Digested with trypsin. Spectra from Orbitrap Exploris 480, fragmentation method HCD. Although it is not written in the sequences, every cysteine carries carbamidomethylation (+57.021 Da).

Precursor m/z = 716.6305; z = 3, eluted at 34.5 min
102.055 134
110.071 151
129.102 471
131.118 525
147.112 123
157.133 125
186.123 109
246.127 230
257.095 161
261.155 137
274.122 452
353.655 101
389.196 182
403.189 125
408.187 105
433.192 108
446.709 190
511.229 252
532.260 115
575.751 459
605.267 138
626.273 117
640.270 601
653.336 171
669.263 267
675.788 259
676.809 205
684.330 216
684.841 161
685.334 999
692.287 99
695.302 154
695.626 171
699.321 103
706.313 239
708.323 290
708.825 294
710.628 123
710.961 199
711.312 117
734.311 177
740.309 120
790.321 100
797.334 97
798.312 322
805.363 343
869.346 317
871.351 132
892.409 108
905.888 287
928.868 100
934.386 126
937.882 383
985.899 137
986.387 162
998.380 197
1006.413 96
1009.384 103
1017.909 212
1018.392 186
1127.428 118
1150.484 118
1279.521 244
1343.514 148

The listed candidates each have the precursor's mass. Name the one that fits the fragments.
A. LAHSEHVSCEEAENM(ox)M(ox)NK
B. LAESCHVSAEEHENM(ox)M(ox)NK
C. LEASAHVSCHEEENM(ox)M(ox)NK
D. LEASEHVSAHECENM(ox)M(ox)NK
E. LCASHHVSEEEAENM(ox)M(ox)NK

The answer is E. Compare the matched b and y ions: 17 for A, 9 for B, 9 for C, 9 for D and 27 for E.

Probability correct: 99%
Annotation: 147.112 is y1+; 261.155 is y2+; 408.187 is y3+; 669.263 is y5+; 798.312 is y6+; 869.346 is y7+; 998.380 is y8+; 1127.428 is y9+; 1343.514 is y11+; 790.321 is y13++; 937.882 is y16++; 1017.909 is y17++; 274.122 is b2+; 706.313 is b6+; 353.655 is b6++; 805.363 is b7+; 403.189 is b7++; 892.409 is b8+; 446.709 is b8++; 511.229 is b9++; 1150.484 is b10+; 575.751 is b10++; 1279.521 is b11+; 640.270 is b11++; 675.788 is b12++; 740.309 is b13++; 797.334 is b14++; 129.102 is y1-H2O+; 605.267 is y5-CH4SO+; 734.311 is y6-CH4SO+; 934.386 is y8-CH4SO+; 905.888 is y16-CH4SO++; 928.868 is y16-H2O++; 985.899 is y17-CH4SO++; 1009.384 is y17-NH3++; 246.127 is a2+; 710.628 is precursor-H2O+++; 710.961 is precursor-NH3+++; 433.192 is internal-ASHH; 102.055 is immonium E; 110.071 is immonium H